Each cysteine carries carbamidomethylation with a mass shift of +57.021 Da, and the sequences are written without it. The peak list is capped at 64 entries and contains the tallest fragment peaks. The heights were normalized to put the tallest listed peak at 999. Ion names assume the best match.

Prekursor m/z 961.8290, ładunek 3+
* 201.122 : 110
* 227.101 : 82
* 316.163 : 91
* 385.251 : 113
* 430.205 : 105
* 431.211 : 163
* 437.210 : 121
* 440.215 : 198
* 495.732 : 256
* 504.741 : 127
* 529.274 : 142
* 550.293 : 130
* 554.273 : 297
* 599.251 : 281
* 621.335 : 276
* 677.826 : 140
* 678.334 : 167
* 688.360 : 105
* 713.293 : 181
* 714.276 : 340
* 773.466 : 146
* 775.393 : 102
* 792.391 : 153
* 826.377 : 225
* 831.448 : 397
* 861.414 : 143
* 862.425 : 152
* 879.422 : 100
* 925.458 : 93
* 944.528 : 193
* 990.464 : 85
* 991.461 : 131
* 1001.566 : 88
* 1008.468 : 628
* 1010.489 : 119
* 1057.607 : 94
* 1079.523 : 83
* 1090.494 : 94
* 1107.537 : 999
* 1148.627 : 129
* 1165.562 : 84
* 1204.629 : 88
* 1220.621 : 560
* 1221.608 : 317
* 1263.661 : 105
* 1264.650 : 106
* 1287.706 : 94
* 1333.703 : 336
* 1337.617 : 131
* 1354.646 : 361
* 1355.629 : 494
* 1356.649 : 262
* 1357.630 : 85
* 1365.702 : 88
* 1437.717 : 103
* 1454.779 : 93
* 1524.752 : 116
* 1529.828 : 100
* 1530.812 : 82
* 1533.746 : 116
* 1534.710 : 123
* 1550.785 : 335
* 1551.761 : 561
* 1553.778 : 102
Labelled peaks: 316.16 (internal-PAF), 430.21 (internal-PAFN), 431.21 (b9-H2O++), 437.21 (b4), 440.22 (b9++), 495.73 (b10-H2O++), 504.74 (b10++), 529.27 (internal-PAFNV), 550.29 (b5), 554.27 (b11++), 599.25 (y7), 621.34 (b6), 677.83 (y14++), 678.33 (y14++ isotope), 713.29 (y8), 792.39 (b8), 826.38 (y9), 861.41 (b9-H2O), 862.43 (b9-H2O isotope), 879.42 (b9), 990.46 (b10-H2O), 1008.47 (b10), 1107.54 (b11), 1220.62 (b12), 1333.70 (b13), 1337.62 (y14-NH3), 1354.65 (y14), 1529.83 (b15), 1533.75 (y16-NH3)
Call: HIADLAGNSEVILPVPAFNVINGGSHAGN
Assignment confidence: secure
Mods: none
Elemental formula: C127H199N37O40
Precursor mass error: -0.8 ppm
Backbone bonds with an ion: 13 of 28
From protein: Alpha-enolase (ENO1, P06733)
Residues: 133-161
Measured neutral mass: 2882.465 Da
Termini: one end was not made by the enzyme
Stretches of unproven order: H1-D4, G7-N8, P14-V15, P16-V20, G23-N29

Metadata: Organism of origin: Homo sapiens. Conditions of this sample: material: saliva. Digestion enzyme: trypsin. Run on Q Exactive, fragmented with HCD.